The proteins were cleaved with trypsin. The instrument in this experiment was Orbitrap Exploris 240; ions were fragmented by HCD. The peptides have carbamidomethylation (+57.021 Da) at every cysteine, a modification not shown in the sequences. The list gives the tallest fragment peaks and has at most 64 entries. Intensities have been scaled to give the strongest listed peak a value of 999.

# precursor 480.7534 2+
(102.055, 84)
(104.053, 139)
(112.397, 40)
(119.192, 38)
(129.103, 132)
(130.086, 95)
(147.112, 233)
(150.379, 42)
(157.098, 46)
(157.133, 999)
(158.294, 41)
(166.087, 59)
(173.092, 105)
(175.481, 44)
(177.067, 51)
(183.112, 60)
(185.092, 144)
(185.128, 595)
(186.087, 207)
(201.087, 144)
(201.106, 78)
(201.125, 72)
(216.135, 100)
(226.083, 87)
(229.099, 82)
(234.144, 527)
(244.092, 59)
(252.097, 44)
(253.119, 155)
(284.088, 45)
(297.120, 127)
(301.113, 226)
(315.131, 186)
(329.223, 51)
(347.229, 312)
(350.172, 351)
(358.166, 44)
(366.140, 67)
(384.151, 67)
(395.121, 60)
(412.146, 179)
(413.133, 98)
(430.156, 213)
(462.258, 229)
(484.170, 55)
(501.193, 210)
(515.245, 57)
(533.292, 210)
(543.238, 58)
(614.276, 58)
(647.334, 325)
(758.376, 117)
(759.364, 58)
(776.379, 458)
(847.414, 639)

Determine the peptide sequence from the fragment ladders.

The precursor, m/z 480.7534 with charge state 2+, has neutral mass 959.492 Da.

Start at 19.018 (water plus a proton) and follow the y series from the C-terminus:
y1 147.112: +128.094 = K
y2 234.144: +87.032 = S
y3 347.229: +113.085 = L/I
y4 462.258: +115.029 = D
y5 533.292: +71.034 = A
y6 647.334: +114.042 = N
y7 776.379: +129.045 = E
y8 847.414: +71.035 = A
Subtracting the last y ion from MH+: 113.09 = L/I

For the b series, read from the N-terminus and start from a proton (1.007):
b2 185.128: +184.121 = a gap, perhaps A + L/I
b? 614.276: +429.148 = unidentified residues
MH+ minus water minus the last b ion: 328.21 = unidentified residues

IAENADISK is the matched peptide, and its calculated mass is 959.492 Da. The mass differences alone cannot distinguish L from I.

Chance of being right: 0.99
Annotation:
102.06 → immonium E
129.10 → y1-H2O
130.09 → y1-NH3
147.11 → y1
157.13 → a2
173.09 → internal AE-CO
185.13 → b2
186.09 → internal NA
201.09 → internal AE
216.14 → y2-H2O
226.08 → internal EN-H2O
234.14 → y2
244.09 → internal EN
297.12 → internal AEN-H2O
301.11 → internal NAD
315.13 → internal AEN
347.23 → y3
430.16 → internal ENAD
462.26 → y4
533.29 → y5
614.28 → b6
647.33 → y6
776.38 → y7
847.41 → y8